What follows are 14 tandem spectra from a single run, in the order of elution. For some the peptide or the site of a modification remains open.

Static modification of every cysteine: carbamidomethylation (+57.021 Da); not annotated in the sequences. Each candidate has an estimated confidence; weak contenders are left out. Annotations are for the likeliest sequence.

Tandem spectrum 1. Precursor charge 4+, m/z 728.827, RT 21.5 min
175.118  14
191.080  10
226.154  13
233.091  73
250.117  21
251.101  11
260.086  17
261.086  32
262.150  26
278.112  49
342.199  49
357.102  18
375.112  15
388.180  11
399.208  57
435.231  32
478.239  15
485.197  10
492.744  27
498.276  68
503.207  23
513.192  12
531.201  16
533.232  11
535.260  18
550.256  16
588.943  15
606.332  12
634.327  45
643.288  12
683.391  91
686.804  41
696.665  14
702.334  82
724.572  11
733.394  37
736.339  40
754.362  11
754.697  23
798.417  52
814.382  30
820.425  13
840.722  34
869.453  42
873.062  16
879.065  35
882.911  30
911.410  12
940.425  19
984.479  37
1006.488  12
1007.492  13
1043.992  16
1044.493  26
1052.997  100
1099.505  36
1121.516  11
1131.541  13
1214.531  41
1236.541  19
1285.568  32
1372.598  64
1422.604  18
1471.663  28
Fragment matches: 175.118 -> y(1)+ +R, 262.150 -> y(2)+ +S, 399.208 -> y(3)+ +H, 498.276 -> y(4)+ +V, 683.391 -> y(6)+ +GK, 342.199 -> y(6)++, 798.417 -> y(7)+ +D, 869.453 -> y(8)+ +A, 435.231 -> y(8)++, 984.479 -> y(9)+ +D, 492.744 -> y(9)++, 1099.505 -> y(10)+ +D, 550.256 -> y(10)++, 1214.531 -> y(11)+ +D, 1285.568 -> y(12)+ +A, 643.288 -> y(12)++, 1372.598 -> y(13)+ +S, 686.804 -> y(13)++, 1471.663 -> y(14)+ +V, 736.339 -> y(14)++, 882.911 -> y(17)++ +HGV, 588.943 -> y(17)+++, 940.425 -> y(18)++ +D, 1052.997 -> y(20)++ +PK, 702.334 -> y(20)+++, 754.362 -> y(22)+++ +GV, 840.722 -> y(25)+++ +GSD, 879.065 -> y(26)+++ +N(+0.98), 278.112 -> b(2)+ +YN, 1043.992 -> y(20)-H2O++, 1044.493 -> y(20)-NH3++, 261.086 -> b(2)-NH3+, 250.117 -> a(2)+, 724.572 -> p-NH3++++, 226.154 -> internal-PK, 260.086 -> internal-N(+0.98)GS, 375.112 -> internal-N(+0.98)GSD, 478.239 -> internal-PKDH, 535.260 -> internal-PKDHG, 634.327 -> internal-PKDHGV, 754.697 -> y(22)+++ isotope
Leading candidate: YNN(+0.98)GSDGVPKDHGVVSADDDADGKVHSR
Confidence: fair, 80%

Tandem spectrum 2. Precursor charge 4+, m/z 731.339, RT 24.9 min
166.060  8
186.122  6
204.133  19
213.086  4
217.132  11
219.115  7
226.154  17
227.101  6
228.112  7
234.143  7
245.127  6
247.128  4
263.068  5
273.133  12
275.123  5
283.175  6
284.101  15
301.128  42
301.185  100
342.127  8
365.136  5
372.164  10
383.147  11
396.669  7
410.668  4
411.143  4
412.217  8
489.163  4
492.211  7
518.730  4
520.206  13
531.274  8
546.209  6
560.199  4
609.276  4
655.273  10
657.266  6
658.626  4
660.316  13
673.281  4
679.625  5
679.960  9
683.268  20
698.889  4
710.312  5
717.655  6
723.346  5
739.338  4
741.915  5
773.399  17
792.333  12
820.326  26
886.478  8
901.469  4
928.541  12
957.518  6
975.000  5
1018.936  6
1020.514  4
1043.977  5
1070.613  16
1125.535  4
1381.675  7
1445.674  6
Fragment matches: no ion series assigned
Leading candidate: no confident match

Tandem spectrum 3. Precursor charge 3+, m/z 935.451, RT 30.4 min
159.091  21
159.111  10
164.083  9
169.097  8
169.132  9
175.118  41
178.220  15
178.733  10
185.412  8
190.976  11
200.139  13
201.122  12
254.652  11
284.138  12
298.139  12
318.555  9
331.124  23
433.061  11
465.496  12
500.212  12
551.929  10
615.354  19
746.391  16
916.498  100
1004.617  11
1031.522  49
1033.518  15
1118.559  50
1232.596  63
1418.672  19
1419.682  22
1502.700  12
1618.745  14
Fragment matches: 175.118 -> y(1)+ +R, 615.354 -> y(5)+, 746.391 -> y(6)+ +M, 916.498 -> y(8)+ +GL, 1031.522 -> y(9)+ +N(+0.98), 1118.559 -> y(10)+ +S, 1232.596 -> y(11)+ +N, 1418.672 -> y(12)+ +W, 1618.745 -> y(14)+ +EA, 169.097 -> b(2)-H2O+, 298.139 -> b(3)-H2O+, 159.111 -> a(2)+, 331.124 -> internal-SEN, 159.091 -> Imm-W, 1419.682 -> y(12)+ isotope
Leading candidate: VSENLKDNTGKEAWNSN(+0.98)GLMQQAIR
Confidence: good, 90%
Modified residues: deamidation on N17 | Backbone bonds with an ion: 9 of 24 | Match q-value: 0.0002

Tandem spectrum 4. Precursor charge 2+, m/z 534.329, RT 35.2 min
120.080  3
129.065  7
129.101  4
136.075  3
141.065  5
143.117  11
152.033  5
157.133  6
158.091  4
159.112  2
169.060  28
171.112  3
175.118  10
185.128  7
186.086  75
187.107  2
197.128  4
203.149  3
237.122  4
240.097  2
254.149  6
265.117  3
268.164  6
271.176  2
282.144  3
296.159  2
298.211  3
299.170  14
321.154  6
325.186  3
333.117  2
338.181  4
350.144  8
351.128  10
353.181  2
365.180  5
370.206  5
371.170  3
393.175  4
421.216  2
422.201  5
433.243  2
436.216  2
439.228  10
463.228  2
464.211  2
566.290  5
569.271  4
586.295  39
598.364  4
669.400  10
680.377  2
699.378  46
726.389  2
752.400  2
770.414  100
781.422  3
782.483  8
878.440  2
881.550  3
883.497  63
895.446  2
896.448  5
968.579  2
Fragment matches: 203.149 -> y(1)+ +R(+28.03), 598.364 -> y(5)+, 669.400 -> y(6)+ +A, 782.483 -> y(7)+ +L, 881.550 -> y(8)+ +V, 968.579 -> y(9)+ +S, 187.107 -> b(2)+ +VS, 268.164 -> b(3)-H2O+, 159.112 -> a(2)+
Leading candidate: VSVLANLAPR(+28.03)
Confidence: speculative, 25%

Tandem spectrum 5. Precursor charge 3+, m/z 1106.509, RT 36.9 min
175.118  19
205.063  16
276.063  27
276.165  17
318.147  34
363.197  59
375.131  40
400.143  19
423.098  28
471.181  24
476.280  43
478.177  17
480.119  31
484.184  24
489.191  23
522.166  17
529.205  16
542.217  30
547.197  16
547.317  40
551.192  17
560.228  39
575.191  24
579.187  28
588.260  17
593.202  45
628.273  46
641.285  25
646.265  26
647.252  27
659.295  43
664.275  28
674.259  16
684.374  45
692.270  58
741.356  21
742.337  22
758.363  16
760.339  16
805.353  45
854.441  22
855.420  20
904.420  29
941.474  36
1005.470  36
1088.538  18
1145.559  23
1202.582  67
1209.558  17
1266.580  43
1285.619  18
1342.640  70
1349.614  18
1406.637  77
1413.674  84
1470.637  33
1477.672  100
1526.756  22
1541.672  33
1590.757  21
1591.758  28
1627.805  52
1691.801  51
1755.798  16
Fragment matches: 175.118 -> y(1)+ +R, 276.165 -> y(2)+ +T, 363.197 -> y(3)+ +S, 476.280 -> y(4)+ +L, 547.317 -> y(5)+ +A, 684.374 -> y(6)+ +H, 1470.637 -> y(14)+, 1541.672 -> y(15)+ +A, 1755.798 -> y(17)+ +TI, 318.147 -> b(3)+ +LGM(+15.99), 478.177 -> b(4)+ +C, 593.202 -> b(5)+ +D, 692.270 -> b(6)+ +V, 805.353 -> b(7)+ +I, 904.420 -> b(8)+ +V, 529.205 -> b(5)-CH4SO+, 575.191 -> b(5)-H2O+, 628.273 -> b(6)-CH4SO+, 674.259 -> b(6)-H2O+, 741.356 -> b(7)-CH4SO+, 664.275 -> a(6)+, 375.131 -> internal-CDV, 423.098 -> internal-M(+15.99)CD, 480.119 -> internal-GM(+15.99)CD, 522.166 -> internal-M(+15.99)CDV
Leading candidate: LGM(+15.99)CDVIVSGGSEAAVTIAGM(+31.99)GGFSSMHALSTR
Confidence: speculative, 30%
Other possibilities: LGM(+15.99)CDVIVSGGSEAAVTIAGMGGFSSM(+31.99)HALSTR - speculative, 10%
Too few site-determining ions to place the modification firmly.

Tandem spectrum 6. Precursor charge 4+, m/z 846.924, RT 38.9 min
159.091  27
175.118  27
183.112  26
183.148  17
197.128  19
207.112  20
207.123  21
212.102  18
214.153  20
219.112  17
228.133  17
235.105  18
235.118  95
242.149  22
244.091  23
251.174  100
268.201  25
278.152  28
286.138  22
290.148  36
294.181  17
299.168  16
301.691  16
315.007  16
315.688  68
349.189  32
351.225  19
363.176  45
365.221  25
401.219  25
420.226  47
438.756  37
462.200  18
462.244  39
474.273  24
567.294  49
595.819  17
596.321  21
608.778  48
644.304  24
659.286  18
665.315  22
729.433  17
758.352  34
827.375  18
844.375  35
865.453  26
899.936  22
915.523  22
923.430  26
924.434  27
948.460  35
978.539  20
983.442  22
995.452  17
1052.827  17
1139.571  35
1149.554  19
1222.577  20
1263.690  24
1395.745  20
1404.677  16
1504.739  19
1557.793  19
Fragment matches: 278.152 -> y(2)+ +MK, 349.189 -> y(3)+ +A, 420.226 -> y(4)+ +A, 567.294 -> y(5)+ +F, 865.453 -> y(8)+ +NAI, 978.539 -> y(9)+ +L, 899.936 -> y(16)++, 948.460 -> y(17)++ +P, 268.201 -> b(2)+ +(+26.02)-IK, 315.688 -> b(5)++ +PHQ, 729.433 -> b(6)+ +V, 365.221 -> b(6)++, 438.756 -> b(7)++ +F, 474.273 -> b(8)++ +A, 595.819 -> b(11)++ +AGD, 251.174 -> b(2)-NH3+, 244.091 -> internal-AGD, 286.138 -> internal-GDL, 290.148 -> internal-FAA, 299.168 -> internal-LNA, 363.176 -> internal-PHQ, 462.244 -> internal-PHQV, 659.286 -> internal-PHGTHE, 596.321 -> b(11)++ isotope
Leading candidate: (+26.02)-IKPHQVFAAGDLADPHGTHEVCLNAIFAAMK
Confidence: speculative, 35%

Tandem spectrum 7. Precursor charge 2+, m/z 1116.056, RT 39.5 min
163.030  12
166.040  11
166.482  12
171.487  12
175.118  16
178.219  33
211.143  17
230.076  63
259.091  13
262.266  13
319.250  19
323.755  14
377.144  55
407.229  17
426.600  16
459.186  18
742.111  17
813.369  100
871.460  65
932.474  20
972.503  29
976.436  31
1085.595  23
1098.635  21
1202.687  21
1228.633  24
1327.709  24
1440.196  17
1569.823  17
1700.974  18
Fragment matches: 175.118 -> y(1)+ +R, 871.460 -> y(8)+, 972.503 -> y(9)+ +T, 1085.595 -> y(10)+ +L, 1228.633 -> y(11)+ +E(+14.02), 1327.709 -> y(12)+ +V, 1569.823 -> y(14)+ +LE, 459.186 -> b(4)-NH3+
Leading candidate: QM(+15.99)LSGELEVE(+14.02)LTPQGTLAER
Confidence: tentative, 40%

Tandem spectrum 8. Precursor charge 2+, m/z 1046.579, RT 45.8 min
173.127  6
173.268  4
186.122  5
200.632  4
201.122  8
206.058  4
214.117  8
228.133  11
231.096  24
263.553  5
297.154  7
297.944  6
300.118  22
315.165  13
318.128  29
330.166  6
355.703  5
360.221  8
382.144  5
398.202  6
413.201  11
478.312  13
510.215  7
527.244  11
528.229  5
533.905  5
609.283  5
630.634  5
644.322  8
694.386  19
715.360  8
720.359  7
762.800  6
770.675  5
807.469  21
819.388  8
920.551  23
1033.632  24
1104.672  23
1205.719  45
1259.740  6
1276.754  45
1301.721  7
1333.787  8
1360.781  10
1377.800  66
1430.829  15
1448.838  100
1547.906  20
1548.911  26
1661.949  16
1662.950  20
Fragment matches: 478.312 -> y(3)+ +FK(+28.03)R, 694.386 -> y(5)+ +SE, 807.469 -> y(6)+ +L, 920.551 -> y(7)+ +I, 1033.632 -> y(8)+ +I, 1104.672 -> y(9)+ +A, 1205.719 -> y(10)+ +T, 1276.754 -> y(11)+ +A, 1377.800 -> y(12)+ +T, 1448.838 -> y(13)+ +A, 1547.906 -> y(14)+ +V, 1661.949 -> y(15)+ +N, 231.096 -> b(2)+ +TE, 318.128 -> b(3)+ +S, 644.322 -> b(6)+ +LNV, 715.360 -> b(7)+ +A, 1259.740 -> y(11)-NH3+, 1360.781 -> y(12)-NH3+, 1430.829 -> y(13)-H2O+, 300.118 -> b(3)-H2O+, 413.201 -> b(4)-H2O+, 527.244 -> b(5)-H2O+, 528.229 -> b(5)-NH3+, 173.127 -> internal-SL-CO, 186.122 -> internal-NV-CO, 201.122 -> internal-SL, 214.117 -> internal-NV, 228.133 -> internal-LN, 297.154 -> internal-SLN-H2O, 315.165 -> internal-SLN, 330.166 -> internal-ESL, 1548.911 -> y(14)+ isotope, 1662.950 -> y(15)+ isotope
Leading candidate: TESLNVATATAIILSEFK(+28.03)R
Confidence: tentative, 60%
Other possibilities: TESLNVATATAIILSEFKR(+28.03) - speculative, 25%
Too few site-determining ions to place the modification firmly.

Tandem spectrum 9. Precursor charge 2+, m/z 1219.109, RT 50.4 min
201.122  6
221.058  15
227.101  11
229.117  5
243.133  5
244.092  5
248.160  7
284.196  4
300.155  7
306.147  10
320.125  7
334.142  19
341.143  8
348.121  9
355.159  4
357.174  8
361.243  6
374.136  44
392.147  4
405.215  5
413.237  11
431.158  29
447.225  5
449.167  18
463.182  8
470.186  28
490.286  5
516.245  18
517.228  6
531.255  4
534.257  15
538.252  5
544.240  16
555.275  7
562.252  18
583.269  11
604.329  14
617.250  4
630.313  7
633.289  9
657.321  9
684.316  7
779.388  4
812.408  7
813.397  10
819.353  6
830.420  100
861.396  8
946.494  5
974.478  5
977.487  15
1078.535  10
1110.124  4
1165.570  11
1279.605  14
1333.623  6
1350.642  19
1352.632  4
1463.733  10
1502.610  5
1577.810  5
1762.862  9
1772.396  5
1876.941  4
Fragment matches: 248.160 -> y(2)+ +TK, 361.243 -> y(3)+ +L, 490.286 -> y(4)+ +E, 604.329 -> y(5)+ +N, 830.420 -> y(7)+ +PE, 977.487 -> y(8)+ +F, 1078.535 -> y(9)+ +T, 1165.570 -> y(10)+ +S, 1279.605 -> y(11)+ +N, 1350.642 -> y(12)+ +A, 1463.733 -> y(13)+ +L, 1762.862 -> y(16)+ +ADL, 229.117 -> b(2)+ +EV, 392.147 -> b(3)+ +M(+31.99), 449.167 -> b(4)+ +G, 562.252 -> b(5)+ +I, 861.396 -> b(8)+ +LAD, 974.478 -> b(9)+ +L, 812.408 -> y(7)-H2O+, 813.397 -> y(7)-NH3+, 1333.623 -> y(12)-NH3+, 374.136 -> b(3)-H2O+, 431.158 -> b(4)-H2O+, 544.240 -> b(5)-H2O+, 657.321 -> b(6)-H2O+, 201.122 -> a(2)+, 534.257 -> a(5)+, 221.058 -> internal-M(+31.99)G, 227.101 -> internal-PE, 243.133 -> internal-EL, 244.092 -> internal-EN, 284.196 -> internal-GIL, 300.155 -> internal-LAD, 320.125 -> internal-VM(+31.99)G, 334.142 -> internal-M(+31.99)GI, 341.143 -> internal-PEN, 357.174 -> internal-NEL, 413.237 -> internal-ILAD, 447.225 -> internal-M(+31.99)GIL, 470.186 -> internal-PENE, 583.269 -> internal-PENEL, 684.316 -> internal-PENELT
Leading candidate: EVM(+31.99)GILADLLANSTFPENELTK
Confidence: good, 90%
Modified residues: dioxidation on M3 | Backbone bonds with an ion: 17 of 21 | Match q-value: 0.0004

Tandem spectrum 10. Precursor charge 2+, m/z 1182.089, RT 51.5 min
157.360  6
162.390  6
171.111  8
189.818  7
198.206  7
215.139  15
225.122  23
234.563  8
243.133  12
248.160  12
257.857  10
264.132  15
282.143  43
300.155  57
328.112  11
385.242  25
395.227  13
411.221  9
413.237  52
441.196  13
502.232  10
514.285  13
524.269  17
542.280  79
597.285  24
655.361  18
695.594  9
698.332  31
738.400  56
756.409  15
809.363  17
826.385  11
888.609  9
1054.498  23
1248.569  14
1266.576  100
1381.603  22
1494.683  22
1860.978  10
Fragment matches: 248.160 -> y(2)+ +TK, 411.221 -> y(3)+ +Y, 597.285 -> y(5)+ +GE, 698.332 -> y(6)+ +T, 826.385 -> y(7)+ +Q, 1054.498 -> y(9)+ +LD, 1266.576 -> y(11)+ +PD, 1381.603 -> y(12)+ +D, 1494.683 -> y(13)+ +L, 243.133 -> b(2)+ +(+42.01)-LS, 300.155 -> b(3)+ +G, 413.237 -> b(4)+ +L, 542.280 -> b(5)+ +E, 655.361 -> b(6)+ +I, 756.409 -> b(7)+ +T, 809.363 -> y(7)-NH3+, 1248.569 -> y(11)-H2O+, 225.122 -> b(2)-H2O+, 282.143 -> b(3)-H2O+, 395.227 -> b(4)-H2O+, 524.269 -> b(5)-H2O+, 738.400 -> b(7)-H2O+, 215.139 -> a(2)+, 385.242 -> a(4)+, 514.285 -> a(5)+, 171.111 -> internal-GL, 328.112 -> internal-DPD, 441.196 -> internal-LDPD
Leading candidate: (+42.01)-LSGLEITILDPDLDQTGEYTK
Confidence: good, 90%
Modified residues: acetylation on the N-terminus | Backbone bonds with an ion: 15 of 20 | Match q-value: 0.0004

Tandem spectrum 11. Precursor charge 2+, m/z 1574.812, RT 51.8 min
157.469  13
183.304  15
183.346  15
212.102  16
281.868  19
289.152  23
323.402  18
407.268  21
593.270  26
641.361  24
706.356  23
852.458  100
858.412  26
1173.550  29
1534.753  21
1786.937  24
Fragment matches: 407.268 -> y(3)+ +FIK, 641.361 -> y(5)+ +YA, 852.458 -> y(7)+ +PN, 289.152 -> b(2)+ +(+42.01)-VF, 858.412 -> b(7)+, 1173.550 -> b(10)+ +SEV, 212.102 -> internal-PN, 593.270 -> internal-PNYAF, 706.356 -> internal-PNYAFI
Leading candidate: (+42.01)-VFVFDAHSEVTPALLNNSTVIPNYAFIK
Confidence: speculative, 35%

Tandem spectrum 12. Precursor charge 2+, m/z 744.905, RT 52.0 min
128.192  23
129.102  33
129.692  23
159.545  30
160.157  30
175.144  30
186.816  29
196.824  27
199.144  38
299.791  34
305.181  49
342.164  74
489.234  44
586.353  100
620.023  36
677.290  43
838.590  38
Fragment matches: 305.181 -> y(3)+ +TGK, 586.353 -> y(6)+ +PAI, 342.164 -> b(3)+ +(+26.02)-LSD, 489.234 -> b(4)+ +F, 677.290 -> b(6)+ +MG, 129.102 -> y(1)-H2O+, 199.144 -> a(2)+
Leading candidate: (+26.02)-LSDFMGIIPAITGK
Confidence: tentative, 40%

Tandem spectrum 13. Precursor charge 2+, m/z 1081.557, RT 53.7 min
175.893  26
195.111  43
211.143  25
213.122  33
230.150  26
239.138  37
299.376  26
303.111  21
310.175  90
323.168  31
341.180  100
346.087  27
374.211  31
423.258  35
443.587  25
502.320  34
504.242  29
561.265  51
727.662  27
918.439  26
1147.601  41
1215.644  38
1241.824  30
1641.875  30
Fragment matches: 502.320 -> y(4)+, 918.439 -> y(8)+, 1215.644 -> y(11)+ +IAL, 213.122 -> b(2)+ +(+42.01)-VA, 341.180 -> b(3)+ +Q, 504.242 -> b(4)+ +Y, 561.265 -> b(5)+ +G, 195.111 -> b(2)-H2O+, 323.168 -> b(3)-H2O+, 346.087 -> internal-DDD
Leading candidate: (+42.01)-VAQYGISSVIALADDDLIEK
Confidence: tentative, 40%

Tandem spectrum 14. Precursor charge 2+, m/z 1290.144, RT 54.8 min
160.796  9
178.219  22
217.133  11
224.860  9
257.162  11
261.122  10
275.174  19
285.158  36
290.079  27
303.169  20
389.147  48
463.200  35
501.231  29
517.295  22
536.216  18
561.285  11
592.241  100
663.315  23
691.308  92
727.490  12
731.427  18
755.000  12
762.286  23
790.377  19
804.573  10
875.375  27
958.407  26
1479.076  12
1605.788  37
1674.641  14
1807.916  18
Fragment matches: 517.295 -> y(4)+, 731.427 -> y(6)+ +TI, 1605.788 -> y(14)+, 303.169 -> b(2)+ +(+42.01)-LF, 463.200 -> b(3)+ +C, 592.241 -> b(4)+ +E, 691.308 -> b(5)+ +V, 790.377 -> b(6)+ +V, 285.158 -> b(2)-H2O+, 275.174 -> a(2)+, 663.315 -> a(5)+, 290.079 -> internal-CE, 389.147 -> internal-CEV, 536.216 -> internal-FCEV
Leading candidate: (+42.01)-LFCEVVIAPAYDDEAITILQEK
Confidence: tentative, 40%

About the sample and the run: Sample origin: Flavobacterium johnsoniae UW101. The sample: strain: UW101; material: soluble fraction; extract: SDS-PAGE gel bands, trypsin digest. Digestion was done with trypsin. Run on Orbitrap Fusion Lumos.